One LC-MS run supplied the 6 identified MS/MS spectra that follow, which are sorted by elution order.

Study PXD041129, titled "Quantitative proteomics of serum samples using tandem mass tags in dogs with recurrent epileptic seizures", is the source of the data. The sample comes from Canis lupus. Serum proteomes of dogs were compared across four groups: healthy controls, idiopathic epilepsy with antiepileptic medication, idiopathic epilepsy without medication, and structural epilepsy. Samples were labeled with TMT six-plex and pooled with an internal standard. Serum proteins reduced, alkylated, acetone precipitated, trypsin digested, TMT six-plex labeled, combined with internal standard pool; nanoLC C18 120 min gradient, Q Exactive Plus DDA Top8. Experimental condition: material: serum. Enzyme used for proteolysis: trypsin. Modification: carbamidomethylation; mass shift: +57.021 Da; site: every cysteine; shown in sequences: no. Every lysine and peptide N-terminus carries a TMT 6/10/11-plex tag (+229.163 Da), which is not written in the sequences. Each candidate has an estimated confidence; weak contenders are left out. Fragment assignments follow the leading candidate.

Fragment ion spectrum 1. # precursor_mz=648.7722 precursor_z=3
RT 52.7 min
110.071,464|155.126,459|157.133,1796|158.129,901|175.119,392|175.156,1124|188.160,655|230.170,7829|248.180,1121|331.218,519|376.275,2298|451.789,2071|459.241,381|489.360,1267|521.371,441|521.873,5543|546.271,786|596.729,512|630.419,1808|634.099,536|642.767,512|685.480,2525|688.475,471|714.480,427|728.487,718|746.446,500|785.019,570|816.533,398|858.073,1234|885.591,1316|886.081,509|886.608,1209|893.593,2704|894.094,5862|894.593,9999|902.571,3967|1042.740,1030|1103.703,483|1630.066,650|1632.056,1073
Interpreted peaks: 230.170 -> whole tag; 331.218 -> b(1); 376.275 -> y(1); 451.789 -> b(4)^2+; 489.360 -> y(2); 521.873 -> y(5)^2+; 630.419 -> b(5)^2+; 642.767 -> precursor-H2O^3+; 685.480 -> y(4); 688.475 -> b(2); 785.019 -> b(8)^2+; 902.571 -> b(4); 1042.740 -> y(5)
Peptide candidates:
- TKVDKPVLK (99%)
Matched intensity: 45%
Bond coverage: 6 of 8
Neutral mass: 1943.295 Da
Order not shown by the fragments: V3-D4, P6-V7

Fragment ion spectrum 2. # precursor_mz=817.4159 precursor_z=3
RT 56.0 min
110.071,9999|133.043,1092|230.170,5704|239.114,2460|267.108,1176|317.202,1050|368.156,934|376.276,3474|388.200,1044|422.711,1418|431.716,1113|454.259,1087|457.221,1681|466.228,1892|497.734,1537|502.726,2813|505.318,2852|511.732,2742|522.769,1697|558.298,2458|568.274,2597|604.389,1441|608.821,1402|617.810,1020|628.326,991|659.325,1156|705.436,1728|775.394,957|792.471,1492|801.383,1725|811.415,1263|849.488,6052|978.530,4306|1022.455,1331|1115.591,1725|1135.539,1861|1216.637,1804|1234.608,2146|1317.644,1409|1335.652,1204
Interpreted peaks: 110.071 -> immonium H; 133.043 -> immonium C(cam); 230.170 -> whole tag; 239.114 -> int(TH); 267.108 -> int(HE); 317.202 -> b(1); 368.156 -> int(THE); 376.276 -> y(1); 388.200 -> b(5)^2+; 422.711 -> b(6)-H2O^2+; 431.716 -> b(6)^2+; 454.259 -> b(2); 502.726 -> b(7)-H2O^2+; 505.318 -> y(2); 511.732 -> b(7)^2+; 558.298 -> y(8)^2+; 568.274 -> b(8)^2+; 604.389 -> y(3); 608.821 -> y(9)^2+; 617.810 -> b(9)^2+; 628.326 -> b(4); 659.325 -> b(10)-H2O^2+; 705.436 -> y(4); 775.394 -> b(5); 792.471 -> y(5); 801.383 -> b(12)^2+; 811.415 -> precursor-H2O^3+; 849.488 -> y(6); 978.530 -> y(7); 1022.455 -> b(7); 1115.591 -> y(8); 1135.539 -> b(8); 1216.637 -> y(9); 1234.608 -> b(9); 1317.644 -> b(10)-H2O; 1335.652 -> b(10)
Peptide candidates:
- SHSSFSCLVTHEGSTVEK (99%)
Matched intensity: 92%
Bond coverage: 16 of 17
Neutral mass: 2449.226 Da
Order not shown by the fragments: none

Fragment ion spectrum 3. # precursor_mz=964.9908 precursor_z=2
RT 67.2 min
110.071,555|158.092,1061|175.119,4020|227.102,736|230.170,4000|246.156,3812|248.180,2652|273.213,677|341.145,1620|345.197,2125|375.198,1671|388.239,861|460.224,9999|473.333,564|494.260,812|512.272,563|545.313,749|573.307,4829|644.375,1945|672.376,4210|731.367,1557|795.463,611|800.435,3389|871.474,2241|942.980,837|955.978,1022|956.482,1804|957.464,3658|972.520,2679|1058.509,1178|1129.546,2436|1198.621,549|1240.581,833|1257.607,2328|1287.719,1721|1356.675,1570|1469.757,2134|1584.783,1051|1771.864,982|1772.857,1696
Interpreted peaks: 158.092 -> y(1)-NH3; 175.119 -> y(1); 227.102 -> int(PE); 230.170 -> whole tag; 246.156 -> y(2); 341.145 -> int(PEN); 345.197 -> b(1); 375.198 -> y(3); 460.224 -> b(2); 545.313 -> a(3); 573.307 -> b(3); 672.376 -> b(4); 731.367 -> y(6); 800.435 -> b(5); 871.474 -> b(6); 955.978 -> precursor-H2O^2+; 956.482 -> precursor-NH3^2+; 957.464 -> y(8); 972.520 -> b(7); 1058.509 -> y(9); 1129.546 -> y(10); 1198.621 -> b(9); 1240.581 -> y(11)-NH3; 1257.607 -> y(11); 1356.675 -> y(12); 1469.757 -> y(13); 1584.783 -> y(14)
Peptide candidates:
- DDLVQATPENIEEAR (99%)
Matched intensity: 82%
Bond coverage: 11 of 14
Neutral mass: 1927.967 Da
Order not shown by the fragments: P8-E9, N10-E12

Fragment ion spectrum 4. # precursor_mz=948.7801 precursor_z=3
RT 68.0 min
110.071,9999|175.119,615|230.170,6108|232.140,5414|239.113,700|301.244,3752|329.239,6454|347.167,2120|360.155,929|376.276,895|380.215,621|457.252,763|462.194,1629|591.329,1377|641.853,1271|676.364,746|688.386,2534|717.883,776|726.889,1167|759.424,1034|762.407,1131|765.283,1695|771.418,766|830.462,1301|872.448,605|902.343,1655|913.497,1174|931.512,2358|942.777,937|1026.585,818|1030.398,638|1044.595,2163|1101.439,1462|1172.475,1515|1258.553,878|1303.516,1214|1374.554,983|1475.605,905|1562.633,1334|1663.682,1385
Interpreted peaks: 110.071 -> immonium H; 175.119 -> y(1); 230.170 -> whole tag; 232.140 -> y(2); 239.113 -> int(HT); 301.244 -> a(1); 329.239 -> b(1); 347.167 -> y(3); 360.155 -> int(PFD); 462.194 -> y(4); 591.329 -> b(9)^2+; 641.853 -> b(10)^2+; 676.364 -> b(11)-H2O^2+; 688.386 -> b(4); 726.889 -> b(12)-H2O^2+; 759.424 -> b(5); 762.407 -> b(13)-H2O^2+; 765.283 -> y(7); 771.418 -> b(13)^2+; 830.462 -> b(6); 872.448 -> b(15)^2+; 902.343 -> y(8); 913.497 -> b(7)-H2O; 931.512 -> b(7); 942.777 -> precursor-H2O^3+; 1026.585 -> b(8)-H2O; 1030.398 -> y(9); 1044.595 -> b(8); 1101.439 -> y(10); 1172.475 -> y(11); 1258.553 -> y(24)^2+; 1303.516 -> y(12); 1374.554 -> y(13); 1475.605 -> y(14); 1562.633 -> y(15); 1663.682 -> y(16)
Peptide candidates:
- VPFDAATLHTSTAMAAQHGMDDDGR (99%)
Matched intensity: 96%
Bond coverage: 20 of 24
Neutral mass: 2843.318 Da
Order not shown by the fragments: P2-D4, G19-D21

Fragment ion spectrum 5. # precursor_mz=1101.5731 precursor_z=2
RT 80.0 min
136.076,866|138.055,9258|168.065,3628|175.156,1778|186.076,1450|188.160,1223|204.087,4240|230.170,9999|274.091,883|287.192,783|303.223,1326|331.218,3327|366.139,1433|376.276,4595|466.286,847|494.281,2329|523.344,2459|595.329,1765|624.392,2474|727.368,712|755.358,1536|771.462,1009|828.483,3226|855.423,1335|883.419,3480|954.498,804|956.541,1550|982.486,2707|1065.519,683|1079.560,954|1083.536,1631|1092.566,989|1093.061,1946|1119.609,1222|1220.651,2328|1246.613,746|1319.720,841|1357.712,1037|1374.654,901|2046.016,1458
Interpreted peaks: 136.076 -> immonium Y; 230.170 -> whole tag; 303.223 -> a(1); 331.218 -> b(1); 376.276 -> y(1); 466.286 -> a(2); 494.281 -> b(2); 523.344 -> y(2); 595.329 -> b(3); 624.392 -> y(3); 727.368 -> a(4); 755.358 -> b(4); 771.462 -> y(4); 828.483 -> y(5); 855.423 -> a(5); 883.419 -> b(5); 954.498 -> a(6); 956.541 -> y(6); 982.486 -> b(6); 1065.519 -> b(7)-H2O; 1083.536 -> b(7); 1092.566 -> precursor-H2O^2+; 1093.061 -> precursor-NH3^2+; 1119.609 -> y(7); 1220.651 -> y(8); 1319.720 -> y(9); 1374.654 -> b(9)
Peptide candidates:
- TYTCQVTYQGFTFK (99%)
Matched intensity: 66%
Bond coverage: 13 of 13
Neutral mass: 2201.132 Da
Order not shown by the fragments: none

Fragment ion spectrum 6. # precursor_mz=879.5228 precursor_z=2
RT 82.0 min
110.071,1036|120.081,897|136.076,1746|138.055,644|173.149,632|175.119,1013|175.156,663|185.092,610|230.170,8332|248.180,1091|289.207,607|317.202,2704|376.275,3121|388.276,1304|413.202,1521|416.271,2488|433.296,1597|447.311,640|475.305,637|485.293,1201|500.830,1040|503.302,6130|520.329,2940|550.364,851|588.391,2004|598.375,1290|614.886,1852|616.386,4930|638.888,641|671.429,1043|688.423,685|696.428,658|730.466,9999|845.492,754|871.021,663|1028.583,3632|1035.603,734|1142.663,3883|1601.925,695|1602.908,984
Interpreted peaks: 185.092 -> int(PS); 230.170 -> whole tag; 289.207 -> a(1); 317.202 -> b(1); 376.275 -> y(1); 388.276 -> a(2); 413.202 -> int(PSLD); 416.271 -> b(2); 433.296 -> y(2); 475.305 -> a(3); 485.293 -> b(3)-H2O; 503.302 -> b(3); 520.329 -> y(3); 588.391 -> a(4); 598.375 -> b(4)-H2O; 616.386 -> b(4); 730.466 -> y(5); 845.492 -> y(6); 1028.583 -> b(8); 1142.663 -> y(9)
Peptide candidates:
- SVSLPSLDPISGK (99%)
Matched intensity: 77%
Bond coverage: 9 of 12
Neutral mass: 1757.031 Da
Order not shown by the fragments: P5-L7, P9-I10